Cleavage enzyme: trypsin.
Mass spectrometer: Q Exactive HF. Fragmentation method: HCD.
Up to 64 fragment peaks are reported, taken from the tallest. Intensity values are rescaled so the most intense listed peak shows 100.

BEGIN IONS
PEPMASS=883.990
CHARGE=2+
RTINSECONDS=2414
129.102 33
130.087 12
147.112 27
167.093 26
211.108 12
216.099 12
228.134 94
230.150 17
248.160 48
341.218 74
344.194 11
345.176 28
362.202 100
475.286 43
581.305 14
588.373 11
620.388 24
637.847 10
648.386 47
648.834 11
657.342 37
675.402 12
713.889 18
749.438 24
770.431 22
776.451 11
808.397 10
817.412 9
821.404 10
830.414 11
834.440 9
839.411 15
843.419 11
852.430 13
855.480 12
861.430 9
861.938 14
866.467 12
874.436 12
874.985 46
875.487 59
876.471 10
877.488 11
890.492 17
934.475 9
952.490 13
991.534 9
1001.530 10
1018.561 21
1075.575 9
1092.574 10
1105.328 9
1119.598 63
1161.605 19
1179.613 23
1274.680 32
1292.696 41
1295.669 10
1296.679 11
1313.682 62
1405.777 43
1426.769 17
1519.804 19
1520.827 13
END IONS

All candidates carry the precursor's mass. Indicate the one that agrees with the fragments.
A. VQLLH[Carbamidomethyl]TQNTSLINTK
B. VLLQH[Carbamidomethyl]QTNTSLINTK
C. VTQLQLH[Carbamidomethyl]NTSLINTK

Candidate A, VQLLH[Carbamidomethyl]TQNTSLINTK. b and y ions matched: 25 for A, 19 for B and 15 for C.

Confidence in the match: fairly confident
Assigned peaks: 129.10 = y1-H2O, 130.09 = y1-NH3, 147.11 = y1, 211.11 = b2-NH3, 216.10 = internal NT, 228.13 = b2, 230.15 = y2-H2O, 248.16 = y2, 341.22 = b3, 344.19 = y3-H2O, 345.18 = y3-NH3, 362.20 = y3, 475.29 = y4, 581.31 = b10-H2O²⁺, 588.37 = y5, 620.39 = a5, 637.85 = b11-H2O²⁺, 648.39 = b5, 648.83 = y11-NH3²⁺, 657.34 = y11²⁺, 675.40 = y6, 713.89 = y12²⁺, 749.44 = b6, 770.43 = y13²⁺, 776.45 = y7, 874.99 = prec-H2O²⁺, 875.49 = prec-H2O²⁺ 13C, 877.49 = b7, 890.49 = y8, 991.53 = b8, 1001.53 = y9-NH3, 1018.56 = y9, 1092.57 = b9, 1119.60 = y10, 1161.61 = b10-H2O, 1179.61 = b10, 1274.68 = b11-H2O, 1292.70 = b11, 1295.67 = y11-H2O, 1296.68 = y11-H2O 13C, 1313.68 = y11, 1405.78 = b12, 1426.77 = y12